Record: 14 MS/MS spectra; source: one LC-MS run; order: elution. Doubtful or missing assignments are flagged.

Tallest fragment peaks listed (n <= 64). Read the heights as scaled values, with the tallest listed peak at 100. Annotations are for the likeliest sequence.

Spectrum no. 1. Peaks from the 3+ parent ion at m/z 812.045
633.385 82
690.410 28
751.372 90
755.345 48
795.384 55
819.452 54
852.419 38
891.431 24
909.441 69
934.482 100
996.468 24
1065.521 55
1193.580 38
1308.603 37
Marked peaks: 751.37 is y3 +Y(ph)GK(tmtpro); 852.42 is y4 +T; 909.44 is y5 +G; 996.47 is y6 +S; 633.39 is b4; 690.41 is b5 +G; 819.45 is b6 +E; 934.48 is b7 +D; 891.43 is y5-H2O
Match: (tmtpro)-TGVAGEDM(ox)QDNSGTY(ph)GK(tmtpro)
Conf.: 99%
Share of listed intensity explained: 69%
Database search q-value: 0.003
Protein match: Protein kinase C delta type (PRKCD, Q05655)
Protein positions: 320-336

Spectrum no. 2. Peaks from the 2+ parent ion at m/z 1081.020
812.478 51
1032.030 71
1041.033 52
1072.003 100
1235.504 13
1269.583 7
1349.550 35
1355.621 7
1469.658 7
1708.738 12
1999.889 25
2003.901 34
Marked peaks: 812.48 is y4; 1355.62 is y8; 1469.66 is y9 +N; 1235.50 is b7; 1349.55 is b8 +N; 1708.74 is y11-NH3; 1032.03 is precursor-H3PO4(2+); 1072.00 is precursor-H2O(2+)
Match: (tmtpro)-MQQNGY(ph)ENPTYK(tmtpro)
Conf.: 90%
Share of listed intensity explained: 72%
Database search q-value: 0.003
Protein match: Amyloid-beta precursor protein (APP, P05067)
Protein positions: 752-763

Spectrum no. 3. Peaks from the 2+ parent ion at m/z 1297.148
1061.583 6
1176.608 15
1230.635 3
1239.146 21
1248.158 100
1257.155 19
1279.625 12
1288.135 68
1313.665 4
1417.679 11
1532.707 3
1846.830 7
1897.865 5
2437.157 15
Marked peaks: 1417.68 is y9; 1532.71 is y10 +D; 1846.83 is y13 +GQE; 1061.58 is b7; 1176.61 is b8 +D; 1313.67 is b9 +H; 1897.87 is b13; 1248.16 is precursor-H3PO4(2+); 1288.14 is precursor-H2O(2+)
Match: (tmtpro)-SLLEGQEDHY(ph)NNLSASK(tmtpro)
Conf.: 90%
Share of listed intensity explained: 76%
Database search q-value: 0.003
Protein match: Keratin, type I cytoskeletal 19 (KRT19, P08727)
Protein positions: 382-398

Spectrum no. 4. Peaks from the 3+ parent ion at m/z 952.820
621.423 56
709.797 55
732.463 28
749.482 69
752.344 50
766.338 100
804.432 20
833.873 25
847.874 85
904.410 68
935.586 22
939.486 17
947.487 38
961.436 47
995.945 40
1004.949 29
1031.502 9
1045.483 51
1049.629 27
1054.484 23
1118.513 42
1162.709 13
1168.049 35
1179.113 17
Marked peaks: 621.42 is y3 +VAK(tmtpro); 749.48 is y4 +Q; 935.59 is y6 +SV; 1049.63 is y7 +N; 1162.71 is y8 +L; 804.43 is b4; 709.80 is b8(2+); 766.34 is b9(2+) +I; 847.87 is b10(2+) +Y; 904.41 is b11(2+) +L; 961.44 is b12(2+) +N; 1004.95 is b13(2+) +S; 1054.48 is b14(2+) +V; 1118.51 is b15(2+) +Q; 1168.05 is b16(2+) +V; 732.46 is y4-NH3; 995.95 is b13-H2O(2+); 1045.48 is b14-H2O(2+)
Match: (tmtpro)-HFTNPY(ph)C(cam)NIYLNSVQVAK(tmtpro)
Conf.: 99%
Share of listed intensity explained: 84%
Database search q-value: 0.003
Protein match: Ras GTPase-activating protein 1 (RASA1, P20936)
Protein positions: 610-627

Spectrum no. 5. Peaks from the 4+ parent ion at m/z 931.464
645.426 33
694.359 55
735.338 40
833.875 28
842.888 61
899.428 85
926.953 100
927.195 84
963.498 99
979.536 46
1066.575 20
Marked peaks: 979.54 is y6; 1066.58 is y7 +S; 694.36 is y10(2+) +PSH; 963.50 is y15(2+); 645.43 is b3 +(tmtpro)-NLL; 735.34 is b10(2+); 842.89 is b12(2+) +TN; 899.43 is b13(2+) +L; 833.88 is b12-H2O(2+); 926.95 is precursor-H2O(4+)
Match: (tmtpro)-NLLHADSNGY(ph)TNLPDVVQPSHSPTENSK(tmtpro)
Conf.: 90%
Share of listed intensity explained: 87%
Protein match: Misshapen-like kinase 1 (MINK1, Q8N4C8)
Protein positions: 897-924

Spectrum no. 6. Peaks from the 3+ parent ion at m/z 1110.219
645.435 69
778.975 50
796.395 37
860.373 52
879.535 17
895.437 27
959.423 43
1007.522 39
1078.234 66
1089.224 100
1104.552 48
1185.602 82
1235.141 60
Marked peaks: 860.37 is y6; 879.54 is b5; 1007.52 is b17(2+); 1185.60 is b20(2+) +LQD; 1235.14 is b21(2+) +V; 895.44 is y7-CH4SO; 1104.55 is precursor-NH3(3+)
Match: (tmtpro)-VIQPHGGGSNPLEGTQHLQDVPY(ph)VM(ox)VR
Conf.: 60%
Lower-ranked matches: something else [40%]

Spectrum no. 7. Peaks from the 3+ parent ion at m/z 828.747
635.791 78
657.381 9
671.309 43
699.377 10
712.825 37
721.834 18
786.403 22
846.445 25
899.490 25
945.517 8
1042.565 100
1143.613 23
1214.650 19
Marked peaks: 699.38 is y6; 846.45 is y7 +F; 945.52 is y8 +V; 1042.57 is y9 +P; 1143.61 is y10 +T; 1214.65 is y11 +A; 786.40 is b4; 899.49 is b5 +L; 635.79 is b7(2+) +QY(ph); 671.31 is b8(2+) +A; 721.83 is b9(2+) +T; 712.83 is b9-H2O(2+)
Match: (tmtpro)-HSQELQY(ph)ATPVFQEVAPR
Conf.: 90%
Share of listed intensity explained: 98%
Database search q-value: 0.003
Protein match: Allergin-1 (MILR1, Q7Z6M3)
Protein positions: 307-324

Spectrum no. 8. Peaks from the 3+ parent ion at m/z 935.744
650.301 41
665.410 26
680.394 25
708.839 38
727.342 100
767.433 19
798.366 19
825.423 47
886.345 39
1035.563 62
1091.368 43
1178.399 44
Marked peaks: 727.34 is y7; 798.37 is y8 +A; 825.42 is b4; 1035.56 is b6 +PL
Match: (tmtpro)-VNFC(cam)PLPSEQC(cam)Y(ph)QAPGGPEDR
Conf.: 55%
Lower-ranked matches: something else [45%]

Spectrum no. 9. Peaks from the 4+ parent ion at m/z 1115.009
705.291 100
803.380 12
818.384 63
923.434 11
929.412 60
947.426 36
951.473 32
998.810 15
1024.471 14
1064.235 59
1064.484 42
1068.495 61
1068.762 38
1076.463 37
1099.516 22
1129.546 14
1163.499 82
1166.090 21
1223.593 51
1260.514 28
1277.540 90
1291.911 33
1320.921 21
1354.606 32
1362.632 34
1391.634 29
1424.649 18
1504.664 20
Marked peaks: 705.29 is y5; 818.38 is y6 +I; 947.43 is y7 +E; 1076.46 is y8 +E; 1163.50 is y9 +S; 1277.54 is y10 +N; 1504.66 is y12 +NL; 951.47 is b16(2+); 929.41 is y7-H2O; 1260.51 is y10-NH3
Match: (tmtpro)-TSPLTSPTNC(cam)SHGGLSPSMLDYDTENLNSEEIY(ph)SSLR
Conf.: 60%
Lower-ranked matches: something else [40%]

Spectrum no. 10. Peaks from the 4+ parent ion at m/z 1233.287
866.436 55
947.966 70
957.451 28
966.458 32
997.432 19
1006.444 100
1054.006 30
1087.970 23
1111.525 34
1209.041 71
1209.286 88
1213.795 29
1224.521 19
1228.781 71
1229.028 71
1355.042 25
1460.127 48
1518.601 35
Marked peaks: 1006.44 is y17(2+); 1087.97 is y18(2+) +Y; 1355.04 is y21(2+) +Y(ph)QY; 1518.60 is y24(2+) +PDD; 866.44 is b12(2+); 947.97 is b13(2+) +Y; 1054.01 is b15(2+) +PD; 1111.53 is b16(2+) +D; 1460.13 is b20(2+); 997.43 is y17-H2O(2+); 1224.52 is b17-NH3(2+); 1228.78 is precursor-H2O(4+); 1229.03 is precursor-NH3(4+)
Match: (tmtpro)-RVPEYYGPYSSQYPDDY(ph)QYYPPGVRPESIC(cam)SMPAY(ph)DR
Conf.: 10%
Lower-ranked matches: (tmtpro)-RVPEYYGPYSSQYPDDY(ph)QYY(ph)PPGVRPESIC(cam)SMPAYDR [10%]; (tmtpro)-RVPEYYGPYSSQYPDDYQY(ph)Y(ph)PPGVRPESIC(cam)SMPAYDR [10%]; (tmtpro)-RVPEYYGPYSSQYPDDYQY(ph)YPPGVRPESIC(cam)SMPAY(ph)DR [5%]; something else [65%]

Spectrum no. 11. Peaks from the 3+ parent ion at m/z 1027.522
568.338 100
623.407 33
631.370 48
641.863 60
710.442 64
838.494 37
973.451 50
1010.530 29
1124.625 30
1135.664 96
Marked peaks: 623.41 is y3 +TAK(tmtpro); 710.44 is y4 +S; 838.49 is y5 +Q; 1135.66 is y8 +PSL; 568.34 is y8(2+); 641.86 is y9(2+) +F; 631.37 is b3 +(tmtpro)-TPQ; 1124.63 is b8
Match: (tmtpro)-TPQGPPEIY(ph)SDTQFPSLQSTAK(tmtpro)
Conf.: 80%
Lower-ranked matches: something else [20%]

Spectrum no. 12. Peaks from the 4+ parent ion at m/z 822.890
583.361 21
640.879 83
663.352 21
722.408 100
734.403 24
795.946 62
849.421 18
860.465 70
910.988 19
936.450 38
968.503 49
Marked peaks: 663.35 is y5; 734.40 is y6 +A; 849.42 is y7 +D; 936.45 is y8 +S; 583.36 is b4(2+); 640.88 is b5(2+) +D; 722.41 is b6(2+) +Y; 795.95 is b7(2+) +F; 860.47 is b8(2+) +E; 910.99 is b9(2+) +T; 968.50 is b10(2+) +D
Match: (tmtpro)-WK(tmtpro)LEDYFETDSSY(ph)SDANNFIR
Conf.: 45%
Lower-ranked matches: (tmtpro)-WK(tmtpro)LEDYFETDS(ph)SYSDANNFIR [25%]; (tmtpro)-WK(tmtpro)LEDYFETDSS(ph)YSDANNFIR [20%]
Protein match: Tyrosine-protein kinase FRK (FRK, P42685)
Protein positions: 485-505

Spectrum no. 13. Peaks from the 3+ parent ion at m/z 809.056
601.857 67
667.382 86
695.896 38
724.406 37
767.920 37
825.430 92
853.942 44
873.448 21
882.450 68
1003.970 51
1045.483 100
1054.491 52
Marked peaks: 601.86 is b5(2+); 667.38 is b6(2+) +M; 695.90 is b7(2+) +G; 724.41 is b8(2+) +G; 767.92 is b9(2+) +S; 825.43 is b10(2+) +D; 853.94 is b11(2+) +G; 882.45 is b12(2+) +G; 1003.97 is b13(2+) +Y(ph); 1054.49 is b14(2+) +T; 873.45 is b12-H2O(2+); 1045.48 is b14-H2O(2+)
Match: (tmtpro)-K(tmtpro)GNFFMGGSDGGY(ph)TIW
Conf.: 90%
Share of listed intensity explained: 100%
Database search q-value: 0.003
Protein match: DAZ-associated protein 2 (DAZAP2, Q15038)
Protein positions: 153-168

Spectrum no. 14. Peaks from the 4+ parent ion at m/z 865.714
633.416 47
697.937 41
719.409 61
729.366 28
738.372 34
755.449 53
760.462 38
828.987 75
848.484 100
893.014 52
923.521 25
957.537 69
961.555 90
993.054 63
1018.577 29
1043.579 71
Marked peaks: 633.42 is y5(2+); 697.94 is y6(2+) +E; 755.45 is y7(2+) +D; 828.99 is y8(2+) +F; 893.01 is y9(2+) +Q; 957.54 is y10(2+) +E; 993.05 is y11(2+) +A; 1043.58 is y12(2+) +T; 961.56 is b6; 1018.58 is b7 +G
Match: (tmtpro)-ETAIELGY(ph)LTAEQFDEWVK(tmtpro)PK(tmtpro)
Conf.: 99%
Share of listed intensity explained: 67%
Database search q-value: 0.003
Protein match: Fumarate hydratase, mitochondrial (FH, P07954)
Protein positions: 484-504

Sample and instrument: The material is from Homo sapiens. Phosphoproteomics study of how lung adenocarcinoma cells with ROS1 fusions adapt their signalling shortly after ALK/ROS1 kinase inhibition, focusing on Mig6 and EGFR feedback. Patient-derived ROS1 fusion cells (Cuto28) were treated with DMSO, afatinib, crizotinib or entrectinib, alone or combined with afatinib, in triplicate. The samples were TMT-multiplexed with a pooled boosting channel and profiled for tyrosine and global phosphorylation. The sample: strain: Cuto28 (ROS1 fusion lung adenocarcinoma cell line); material: cells. Enzyme used for proteolysis: trypsin. Source instrument: Q Exactive.